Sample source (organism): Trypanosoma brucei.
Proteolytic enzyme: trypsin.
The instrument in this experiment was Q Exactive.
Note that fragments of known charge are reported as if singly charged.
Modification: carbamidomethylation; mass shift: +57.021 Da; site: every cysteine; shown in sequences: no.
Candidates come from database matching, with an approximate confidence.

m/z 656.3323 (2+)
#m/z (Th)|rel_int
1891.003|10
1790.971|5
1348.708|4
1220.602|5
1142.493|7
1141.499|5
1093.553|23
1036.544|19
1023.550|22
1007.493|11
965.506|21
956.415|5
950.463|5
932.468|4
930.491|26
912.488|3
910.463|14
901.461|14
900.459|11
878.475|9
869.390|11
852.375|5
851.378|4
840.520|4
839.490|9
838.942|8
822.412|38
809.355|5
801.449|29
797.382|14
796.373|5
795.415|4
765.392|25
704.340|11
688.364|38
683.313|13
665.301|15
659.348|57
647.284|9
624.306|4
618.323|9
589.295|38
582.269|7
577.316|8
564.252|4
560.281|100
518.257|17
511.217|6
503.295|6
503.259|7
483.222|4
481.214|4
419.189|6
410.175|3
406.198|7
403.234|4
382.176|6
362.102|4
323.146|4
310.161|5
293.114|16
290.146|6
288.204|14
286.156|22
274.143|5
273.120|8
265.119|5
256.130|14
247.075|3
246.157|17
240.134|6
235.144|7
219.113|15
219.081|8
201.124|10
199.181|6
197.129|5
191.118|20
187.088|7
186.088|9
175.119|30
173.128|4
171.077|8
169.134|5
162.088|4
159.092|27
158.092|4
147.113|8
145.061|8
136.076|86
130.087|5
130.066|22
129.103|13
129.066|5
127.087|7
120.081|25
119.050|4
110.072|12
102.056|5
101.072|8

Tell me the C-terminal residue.
Arginine, i.e. R.

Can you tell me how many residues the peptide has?
It contains 11 residues.

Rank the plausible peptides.
AFYELVAVEDR
Certainty: 99%

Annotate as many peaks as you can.
136.076	immonium Y
589.295	y5
688.364	y6
175.119	y1
801.449	y7
930.491	y8
120.081	immonium F
1093.553	y9
191.118	a2
518.257	y4
219.113	b2
273.120	y2-NH3
406.198	internal YEL
290.146	y2
419.189	y3
382.176	b3
511.217	b4
102.056	immonium E
624.306	b5
158.092	y1-NH3
483.222	a4
912.488	y8-H2O

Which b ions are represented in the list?
b2, b3, b4 and b5.

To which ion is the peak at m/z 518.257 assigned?
The signal at m/z 518.257 corresponds to y4, namely the last 4 residues (VEDR), charge 1+.